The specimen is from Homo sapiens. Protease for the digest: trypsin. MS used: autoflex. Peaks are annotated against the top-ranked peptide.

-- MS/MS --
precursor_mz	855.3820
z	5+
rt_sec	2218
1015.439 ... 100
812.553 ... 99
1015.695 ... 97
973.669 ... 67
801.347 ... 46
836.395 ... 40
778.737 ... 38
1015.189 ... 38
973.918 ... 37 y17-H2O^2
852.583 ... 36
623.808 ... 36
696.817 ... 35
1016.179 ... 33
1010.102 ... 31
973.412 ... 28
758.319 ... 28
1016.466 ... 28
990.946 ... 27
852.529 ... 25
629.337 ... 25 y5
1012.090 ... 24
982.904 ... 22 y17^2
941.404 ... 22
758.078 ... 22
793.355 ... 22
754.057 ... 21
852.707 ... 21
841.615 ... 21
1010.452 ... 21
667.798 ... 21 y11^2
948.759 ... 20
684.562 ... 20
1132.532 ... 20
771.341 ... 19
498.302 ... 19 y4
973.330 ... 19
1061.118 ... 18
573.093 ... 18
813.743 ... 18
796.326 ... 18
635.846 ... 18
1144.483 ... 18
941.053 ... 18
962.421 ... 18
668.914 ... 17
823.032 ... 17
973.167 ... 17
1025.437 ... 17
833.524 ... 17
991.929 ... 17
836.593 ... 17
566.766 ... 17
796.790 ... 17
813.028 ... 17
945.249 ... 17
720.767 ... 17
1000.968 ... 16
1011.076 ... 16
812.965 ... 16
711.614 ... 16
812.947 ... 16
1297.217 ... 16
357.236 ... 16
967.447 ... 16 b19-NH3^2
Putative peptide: S(+79.97)KPAPSESAGYGIPLKDGDEKTDEEAEGPYSDNEMLTHK
P(correct): 30%
Other possibilities: SKPAPSESAGY(+79.97)GIPLKDGDEKTDEEAEGPYSDNEMLTHK - 15%; SKPAPSESAGYGIPLKDGDEKTDEEAEGPY(+79.97)SDNEMLTHK - 5%; SKPAPS(+79.97)ESAGYGIPLKDGDEKTDEEAEGPYSDNEMLTHK - 5%
Neutral mass: 4271.874 Da